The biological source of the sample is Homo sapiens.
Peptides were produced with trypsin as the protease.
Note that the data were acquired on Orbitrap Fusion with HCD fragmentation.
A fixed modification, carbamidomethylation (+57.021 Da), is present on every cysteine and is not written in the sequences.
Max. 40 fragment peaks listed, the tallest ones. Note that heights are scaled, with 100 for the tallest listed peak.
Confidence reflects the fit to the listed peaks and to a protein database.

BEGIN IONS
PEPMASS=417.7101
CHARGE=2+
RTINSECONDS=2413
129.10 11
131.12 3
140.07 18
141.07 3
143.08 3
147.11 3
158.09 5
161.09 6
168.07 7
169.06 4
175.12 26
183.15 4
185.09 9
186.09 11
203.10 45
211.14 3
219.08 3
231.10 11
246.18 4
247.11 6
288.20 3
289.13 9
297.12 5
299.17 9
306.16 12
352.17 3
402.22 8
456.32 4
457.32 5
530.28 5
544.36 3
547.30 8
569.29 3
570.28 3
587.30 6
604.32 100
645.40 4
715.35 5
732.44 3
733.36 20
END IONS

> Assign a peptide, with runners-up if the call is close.
TEGQLMR
Estimated confidence: confident, 99%

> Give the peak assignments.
[(158.09, "y1-NH3"), (175.12, "y1"), (186.09, "internal-GQ"), (203.10, "a2"), (231.10, "b2"), (289.13, "y2-NH3"), (299.17, "internal-GQL"), (306.16, "y2"), (402.22, "y3-NH3"), (530.28, "y4-NH3"), (547.30, "y4"), (587.30, "y5-NH3"), (604.32, "y5"), (715.35, "y6-H2O"), (733.36, "y6")]

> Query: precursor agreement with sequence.
Since the calculated m/z is 417.7105, the error works out to -1.1 ppm.

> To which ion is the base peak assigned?
The signal at m/z 604.32 corresponds to y5, namely the last 5 residues (GQLMR), charge 1+.

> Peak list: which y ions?
y1, y2, y4, y5 and y6.

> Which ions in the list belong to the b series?
b2.